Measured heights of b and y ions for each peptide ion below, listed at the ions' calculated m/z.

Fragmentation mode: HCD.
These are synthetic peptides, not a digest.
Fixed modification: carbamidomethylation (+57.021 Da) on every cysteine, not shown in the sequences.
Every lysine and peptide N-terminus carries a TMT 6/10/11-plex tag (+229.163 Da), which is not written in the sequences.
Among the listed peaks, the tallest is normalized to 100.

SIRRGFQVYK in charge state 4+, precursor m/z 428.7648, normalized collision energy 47
248.168,7 "b4^3+"
267.175,5 "b5^3+"
293.697,9 "b3^2+"
317.202,19 "b1"
358.884,8 "b7^3+"
371.748,3 "b4^2+"
376.276,100 "y1"
383.737,5 "y4^2+"
391.907,2 "b8^3+"
400.259,5 "b5^2+"
430.286,12 "b2"
446.261,3 "b9^3+"
473.793,61 "b6^2+"
537.822,8 "b7^2+"
539.339,47 "y2"
586.387,5 "b3"
638.407,5 "y3"
766.466,5 "y4"
913.534,1 "y5"
970.556,1 "y6"

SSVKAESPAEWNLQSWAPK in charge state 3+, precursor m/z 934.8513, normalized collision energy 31
376.276,12 "y1"
473.328,100 "y2"
530.824,12 "b6^2+"
544.366,39 "y3"
574.340,12 "b7^2+"
658.385,9 "b9^2+"
722.906,36 "b10^2+"
730.445,24 "y4"
815.946,24 "b11^2+"
817.477,39 "y5"
872.967,55 "b12^2+"
929.509,100 "b13^2+"
945.536,24 "y6"
993.538,45 "b14^2+"
1037.054,24 "b15^2+"
1058.620,12 "y7"
1060.640,9 "b6"
1130.094,9 "b16^2+"
1147.672,9 "b7"
1165.613,27 "b17^2+"
1172.662,9 "y8"
1315.762,3 "b9"
1358.742,3 "y9"
1444.805,6 "b10"

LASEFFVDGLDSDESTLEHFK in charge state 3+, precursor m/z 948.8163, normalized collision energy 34
330.705,53 "y3^2+"
343.254,19 "b1"
376.276,73 "y1"
395.226,10 "y4^2+"
414.291,19 "b2"
451.768,9 "y5^2+"
501.323,12 "b3"
502.292,13 "y6^2+"
523.344,100 "y2"
545.808,20 "y7^2+"
610.330,20 "y8^2+"
630.366,44 "b4"
660.403,86 "y3"
667.843,7 "y9^2+"
711.359,25 "y10^2+"
768.873,11 "y11^2+"
777.434,77 "b5"
789.446,56 "y4"
825.415,4 "y12^2+"
853.925,19 "y13^2+"
902.530,28 "y5"
911.439,7 "y14^2+"
924.503,80 "b6"
960.973,2 "y15^2+"
1003.577,20 "y6"
1023.571,45 "b7"
1034.507,3 "y16^2+"
1090.609,19 "y7"
1108.042,3 "y17^2+"
1138.598,46 "b8"
1161.552,5 "b19^2+"
1195.620,30 "b9"
1219.652,9 "y8"
1235.087,3 "b20^2+"
1308.704,15 "b10"
1334.679,7 "y9"
1421.711,11 "y10"
1423.731,16 "b11"
1510.763,2 "b12"
1536.738,10 "y11"
1625.790,6 "b13"
1706.844,2 "y13"
1754.832,2 "b14"
1821.870,3 "y14"

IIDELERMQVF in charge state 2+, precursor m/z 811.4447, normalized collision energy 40
166.086,21 "y1"
265.155,6 "y2"
343.254,100 "b1"
456.338,34 "b2"
549.821,36 "b7^2+"
571.365,94 "b3"
679.371,37 "b9^2+"
680.355,37 "y5"
700.408,89 "b4"
728.905,8 "b10^2+"
809.397,7 "y6"
813.492,51 "b5"
922.482,28 "y7"
942.535,35 "b6"
1051.524,76 "y8"
1166.551,25 "y9"
1279.635,42 "y10"

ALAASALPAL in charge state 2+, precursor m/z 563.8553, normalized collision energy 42
132.102,5 "y1"
203.139,17 "y2"
300.192,52 "y3"
301.207,27 "b1"
414.291,34 "b2"
485.328,45 "b3"
556.366,45 "b4"
643.398,100 "b5"
714.435,66 "b6"
827.519,16 "b7"